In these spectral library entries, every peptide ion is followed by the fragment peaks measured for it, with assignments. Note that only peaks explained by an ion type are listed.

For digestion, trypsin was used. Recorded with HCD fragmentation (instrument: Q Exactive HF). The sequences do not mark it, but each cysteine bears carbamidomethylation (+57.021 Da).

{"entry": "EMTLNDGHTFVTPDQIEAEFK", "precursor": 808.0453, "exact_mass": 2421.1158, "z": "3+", "moz": [120.081,129.102,130.087,147.112,185.092,187.144,213.086,215.139,233.095,242.150,243.079,261.090,294.181,341.145,344.128,362.138,423.223,457.209,494.259,538.769,589.291,623.299,654.308,665.301,736.384,864.443,974.458,974.953,979.466,981.412,1031.002,1076.527,1081.534,1128.474,1177.564,1227.541,1276.641,1328.588,1329.575,1423.703], "intensity": [16,6,5,11,38,12,10,6,53,14,6,21,32,17,27,13,5,5,10,55,20,30,5,5,15,16,9,13,19,12,5,100,17,13,25,16,12,11,8,5], "ann": ["immonium F","y1-H2O","y1-NH3","y1","internal-PD-CO","internal-TL-CO","internal-PD","internal-TL","a2","internal-QI","b2-H2O","b2","y2","internal-PDQ","b3-H2O","b3","y3","b4-H2O","y4","y9++","y10++","y5","internal-PDQIEA","b12-NH3++","y6","y7","y17++","y17++ isotope","y8","b9-H2O","y18++","y9","y19++","b10-H2O","y10","b11-H2O","y11","b12-H2O","b12-NH3","y12"]}
Probability correct: 0.99